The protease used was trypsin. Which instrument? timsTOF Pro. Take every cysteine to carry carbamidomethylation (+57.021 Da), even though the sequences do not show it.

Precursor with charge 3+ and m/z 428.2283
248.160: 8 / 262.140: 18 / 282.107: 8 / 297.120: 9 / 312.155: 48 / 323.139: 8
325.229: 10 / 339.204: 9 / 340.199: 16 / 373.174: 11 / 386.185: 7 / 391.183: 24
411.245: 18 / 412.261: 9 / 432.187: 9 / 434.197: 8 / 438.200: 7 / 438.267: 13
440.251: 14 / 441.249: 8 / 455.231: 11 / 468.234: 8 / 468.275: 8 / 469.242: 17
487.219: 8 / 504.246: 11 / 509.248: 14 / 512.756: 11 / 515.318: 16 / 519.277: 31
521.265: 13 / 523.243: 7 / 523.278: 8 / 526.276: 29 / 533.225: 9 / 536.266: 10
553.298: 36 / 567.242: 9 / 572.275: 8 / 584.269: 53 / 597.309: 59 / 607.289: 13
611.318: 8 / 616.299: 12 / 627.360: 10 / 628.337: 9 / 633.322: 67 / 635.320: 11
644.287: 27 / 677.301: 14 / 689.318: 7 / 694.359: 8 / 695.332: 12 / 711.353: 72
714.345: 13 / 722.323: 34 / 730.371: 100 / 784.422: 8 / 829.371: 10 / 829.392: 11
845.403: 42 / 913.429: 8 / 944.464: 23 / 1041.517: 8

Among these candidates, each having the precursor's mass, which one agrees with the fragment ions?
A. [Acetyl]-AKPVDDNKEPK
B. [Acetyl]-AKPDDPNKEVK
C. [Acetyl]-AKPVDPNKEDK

C fits best. The b and y ion matches total 8 for A, 4 for B and 12 for C.

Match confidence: 99%
Fragment matches: 262.140: y2, 312.155: internal-PVD, 339.204: b3, 340.199: internal-PNK, 373.174: y3-18, 391.183: y3, 438.267: b4, 440.251: internal-KPVD, 469.242: internal-PNKE, 512.756: y9-17^2+, 519.277: y4, 521.265: y9^2+, 536.266: b5-17, 553.298: b5, 584.269: internal-PNKED, 616.299: y5-17, 633.322: y5, 730.371: y6, 845.403: y7, 944.464: y8, 1041.517: y9